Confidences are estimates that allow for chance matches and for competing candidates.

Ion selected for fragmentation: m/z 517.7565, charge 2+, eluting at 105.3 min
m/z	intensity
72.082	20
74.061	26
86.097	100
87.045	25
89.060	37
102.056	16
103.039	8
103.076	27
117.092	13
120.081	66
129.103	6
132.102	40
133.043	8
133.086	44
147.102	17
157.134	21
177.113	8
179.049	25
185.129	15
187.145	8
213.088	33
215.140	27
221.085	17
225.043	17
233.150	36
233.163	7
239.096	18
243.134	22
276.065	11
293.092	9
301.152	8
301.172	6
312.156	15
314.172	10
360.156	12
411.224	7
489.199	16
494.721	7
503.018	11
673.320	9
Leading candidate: IEAPDFETL
Conf.: 0.99
Mods: none; Calculated monoisotopic mass: 1033.4968 Da; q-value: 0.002; Neutral mass: 1033.498 Da; Order not shown by the fragments: I1-E2, D5-F6
Assignments:
74.061 T immonium
86.097 L/I immonium
102.056 E immonium
120.081 F immonium
132.102 y1
215.140 a2
233.150 y2
243.134 b2
314.172 b3
360.156 internal-PDF
411.224 b4
489.199 internal-PDFE
673.320 b6

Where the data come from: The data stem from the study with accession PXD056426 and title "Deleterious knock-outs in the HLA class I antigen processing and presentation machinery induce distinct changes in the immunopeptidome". The sample was sourced from Homo sapiens. Sample details: strain: HAP1; material: cultured cells; extract: HLA class I immunopeptides (W6/32 immunoprecipitation). These peptides were analyzed without prior protease digestion. Spectra from Q Exactive HF, fragmentation method HCD.